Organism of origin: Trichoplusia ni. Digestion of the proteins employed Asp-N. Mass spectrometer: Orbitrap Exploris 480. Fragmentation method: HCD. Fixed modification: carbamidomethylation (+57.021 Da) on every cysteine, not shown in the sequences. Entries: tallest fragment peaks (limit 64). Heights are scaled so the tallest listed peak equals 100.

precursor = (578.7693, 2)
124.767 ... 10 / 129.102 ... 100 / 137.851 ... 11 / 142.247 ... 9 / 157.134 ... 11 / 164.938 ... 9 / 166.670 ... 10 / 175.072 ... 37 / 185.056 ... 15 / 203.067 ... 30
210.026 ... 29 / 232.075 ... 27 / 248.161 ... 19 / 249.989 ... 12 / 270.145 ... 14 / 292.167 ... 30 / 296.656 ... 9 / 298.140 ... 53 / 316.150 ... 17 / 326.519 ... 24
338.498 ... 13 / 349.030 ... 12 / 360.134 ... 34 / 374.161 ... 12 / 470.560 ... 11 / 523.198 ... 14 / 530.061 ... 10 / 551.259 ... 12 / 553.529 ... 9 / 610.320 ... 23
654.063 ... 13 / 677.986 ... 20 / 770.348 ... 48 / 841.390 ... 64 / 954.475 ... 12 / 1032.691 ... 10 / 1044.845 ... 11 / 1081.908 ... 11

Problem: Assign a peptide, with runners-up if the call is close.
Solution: DSLACAQYKT, almost certain

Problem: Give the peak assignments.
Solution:
248.161 → y2+
610.320 → y5+
770.348 → y6+
841.390 → y7+
954.475 → y8+
203.067 → b2+
316.150 → b3+
296.656 → y5-H2O++
185.056 → b2-H2O+
298.140 → b3-H2O+
175.072 → a2+
232.075 → int AC
292.167 → int YK
360.134 → int CAQ
523.198 → int CAQY

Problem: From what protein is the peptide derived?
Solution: Longitudinals lacking protein, isoforms F/I/K/T-like isoform X4 (LOC113498135, A0A7E5VZX1), residues 324 to 333.

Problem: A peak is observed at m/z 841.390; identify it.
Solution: You are looking at y7+ at m/z 841.390, which corresponds to the last 7 residues (ACAQYKT), charge 1+.

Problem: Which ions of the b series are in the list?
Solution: b2 and b3.

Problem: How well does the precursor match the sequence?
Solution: Expected m/z 578.7688; deviation +0.9 ppm.